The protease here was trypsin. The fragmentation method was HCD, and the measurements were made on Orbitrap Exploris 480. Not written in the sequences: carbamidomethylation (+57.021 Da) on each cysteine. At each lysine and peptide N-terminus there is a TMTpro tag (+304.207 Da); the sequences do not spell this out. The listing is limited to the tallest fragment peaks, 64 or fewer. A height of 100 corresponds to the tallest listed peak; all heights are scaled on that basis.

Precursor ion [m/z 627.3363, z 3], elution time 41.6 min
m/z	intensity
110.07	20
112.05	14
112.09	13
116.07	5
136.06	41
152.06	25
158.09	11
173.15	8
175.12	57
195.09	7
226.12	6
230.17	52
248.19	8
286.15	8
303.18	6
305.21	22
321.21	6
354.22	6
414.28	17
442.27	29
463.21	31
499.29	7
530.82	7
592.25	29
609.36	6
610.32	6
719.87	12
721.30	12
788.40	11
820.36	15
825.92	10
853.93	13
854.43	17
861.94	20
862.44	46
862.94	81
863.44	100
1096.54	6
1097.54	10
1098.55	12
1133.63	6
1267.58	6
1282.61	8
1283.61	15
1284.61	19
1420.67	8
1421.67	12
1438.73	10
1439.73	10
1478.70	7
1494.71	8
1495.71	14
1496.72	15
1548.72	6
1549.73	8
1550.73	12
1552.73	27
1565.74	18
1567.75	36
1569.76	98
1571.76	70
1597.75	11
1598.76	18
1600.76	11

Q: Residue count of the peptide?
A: Peptide length = 10 residues.

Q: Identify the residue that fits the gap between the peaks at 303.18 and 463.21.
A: Measured gap 160.03 versus residue mass 160.03: a match to cysteine (C) with carbamidomethylation.

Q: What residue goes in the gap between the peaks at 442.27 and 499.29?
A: It works out to 57.02, which fits glycine (G) (residue mass 57.02).

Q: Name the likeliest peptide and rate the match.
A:
1. HGEKVEECQR (prob. 0.99)

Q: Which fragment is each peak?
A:
110.07,immonium H
112.09,immonium R-NH3
158.09,y1-NH3
175.12,y1
286.15,y2-NH3
303.18,y2
305.21,whole tag
414.28,a1
442.27,b1
463.21,y3
499.29,b2
530.82,b4²⁺
592.25,y4
610.32,b3-H2O
719.87,y9²⁺
721.30,y5
820.36,y6
1438.73,y9
1439.73,y9 M+1

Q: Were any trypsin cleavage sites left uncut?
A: Uncut after K4; total 1.